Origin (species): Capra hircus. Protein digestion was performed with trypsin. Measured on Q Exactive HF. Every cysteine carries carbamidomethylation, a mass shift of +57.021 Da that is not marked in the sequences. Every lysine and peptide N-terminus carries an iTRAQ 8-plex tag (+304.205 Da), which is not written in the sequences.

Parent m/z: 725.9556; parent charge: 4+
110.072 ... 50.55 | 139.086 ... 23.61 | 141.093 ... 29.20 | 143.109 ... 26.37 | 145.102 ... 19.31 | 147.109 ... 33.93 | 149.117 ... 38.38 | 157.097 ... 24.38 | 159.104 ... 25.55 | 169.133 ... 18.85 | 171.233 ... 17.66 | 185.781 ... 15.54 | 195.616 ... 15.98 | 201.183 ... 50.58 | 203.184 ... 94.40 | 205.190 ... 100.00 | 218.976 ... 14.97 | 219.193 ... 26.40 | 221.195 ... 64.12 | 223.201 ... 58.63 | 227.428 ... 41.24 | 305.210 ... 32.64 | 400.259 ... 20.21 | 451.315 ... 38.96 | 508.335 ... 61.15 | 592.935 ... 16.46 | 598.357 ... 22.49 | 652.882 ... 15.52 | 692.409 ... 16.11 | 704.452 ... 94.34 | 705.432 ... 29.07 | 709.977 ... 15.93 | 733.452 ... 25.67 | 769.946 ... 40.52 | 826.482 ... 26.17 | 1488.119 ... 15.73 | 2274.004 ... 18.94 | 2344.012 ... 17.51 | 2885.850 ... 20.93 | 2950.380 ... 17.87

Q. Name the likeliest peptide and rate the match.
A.
- SLEKETLELLKPVGK (confident)

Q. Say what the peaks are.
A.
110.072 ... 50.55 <unassigned> | 139.086 ... 23.61 <unassigned> | 141.093 ... 29.20 <unassigned> | 143.109 ... 26.37 <unassigned> | 145.102 ... 19.31 <unassigned> | 147.109 ... 33.93 <unassigned> | 149.117 ... 38.38 <unassigned> | 157.097 ... 24.38 <unassigned> | 159.104 ... 25.55 <unassigned> | 169.133 ... 18.85 <unassigned> | 171.233 ... 17.66 <unassigned> | 185.781 ... 15.54 <unassigned> | 195.616 ... 15.98 <unassigned> | 201.183 ... 50.58 <unassigned> | 203.184 ... 94.40 <unassigned> | 205.190 ... 100.00 <unassigned> | 218.976 ... 14.97 <unassigned> | 219.193 ... 26.40 <unassigned> | 221.195 ... 64.12 <unassigned> | 223.201 ... 58.63 <unassigned> | 227.428 ... 41.24 <unassigned> | 305.210 ... 32.64 <cleaved tag> | 400.259 ... 20.21 <unassigned> | 451.315 ... 38.96 <y1> | 508.335 ... 61.15 <y2> | 592.935 ... 16.46 <unassigned> | 598.357 ... 22.49 <b5²⁺> | 652.882 ... 15.52 <unassigned> | 692.409 ... 16.11 <unassigned> | 704.452 ... 94.34 <y4> | 705.432 ... 29.07 <unassigned> | 709.977 ... 15.93 <unassigned> | 733.452 ... 25.67 <unassigned> | 769.946 ... 40.52 <b8²⁺> | 826.482 ... 26.17 <b9²⁺> | 1488.119 ... 15.73 <unassigned> | 2274.004 ... 18.94 <unassigned> | 2344.012 ... 17.51 <unassigned> | 2885.850 ... 20.93 <unassigned> | 2950.380 ... 17.87 <unassigned>

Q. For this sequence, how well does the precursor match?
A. Computed m/z 725.9581, giving -3.4 ppm error.

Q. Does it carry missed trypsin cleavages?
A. 1 skipped, after K4.

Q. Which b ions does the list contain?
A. b5, b8 and b9.

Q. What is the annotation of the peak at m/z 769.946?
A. m/z 769.946 represents b8²⁺, namely the first 8 residues (SLEKETLE), charge 2+.